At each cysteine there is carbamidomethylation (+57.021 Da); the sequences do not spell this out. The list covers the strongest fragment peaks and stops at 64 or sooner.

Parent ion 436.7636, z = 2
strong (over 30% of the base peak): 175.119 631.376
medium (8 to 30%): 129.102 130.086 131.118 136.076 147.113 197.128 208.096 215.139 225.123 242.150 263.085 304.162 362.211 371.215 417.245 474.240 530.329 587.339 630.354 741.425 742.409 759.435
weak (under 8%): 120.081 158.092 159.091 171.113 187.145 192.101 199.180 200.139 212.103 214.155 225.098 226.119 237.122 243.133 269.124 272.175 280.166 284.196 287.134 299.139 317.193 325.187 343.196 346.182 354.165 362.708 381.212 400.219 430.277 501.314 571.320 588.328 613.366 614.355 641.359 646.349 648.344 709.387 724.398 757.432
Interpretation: LQTIIER
Reliability: confident
Mods: none
Monoisotopic mass: 871.5127 Da
Matched intensity: 56%
Backbone bonds with an ion: 6 of 6
Precursor neutral mass: 871.513 Da
Order not shown by the fragments: none
Marked peaks:
- y(1)-NH3, 158.092
- y(1), 175.119
- TI-CO internal, 187.145
- TI-H2O internal, 197.128
- a(2), 214.155
- TI internal, 215.139
- b(2)-NH3, 225.123
- b(2), 242.150
- IE internal, 243.133
- y(2)-NH3, 287.134
- y(2), 304.162
- b(3)-H2O, 325.187
- b(3), 343.196
- y(6)-H2O^2, 371.215
- y(3)-NH3, 400.219
- y(3), 417.245
- y(4), 530.329
- y(5)-H2O, 613.366
- y(5)-NH3, 614.355
- y(5), 631.376
- y(6)-H2O, 741.425
- y(6)-NH3, 742.409
- y(6), 759.435

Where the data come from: Sample origin: Homo sapiens. Affinity purification–mass spectrometry map of protein interactors for about 400 human solute carrier transporters, each expressed as a doxycycline-inducible strep-HA-tagged bait in HEK 293 cells. This subset holds two biological replicate pulldowns of a single bait, SLC15A3. The sample: strain: HEK 293 Jump In T-REx; material: cells; genotype: overexpression of strep-HA-tagged SLC15A3; treatment: doxycycline induction; dose: 1 µg/mL doxycycline; time: 24 h induction; medium: high-glucose DMEM with 10% FBS; extract: StrepTactin affinity purification. The enzyme used for digestion was trypsin. Note that the data were acquired on Q Exactive with HCD fragmentation.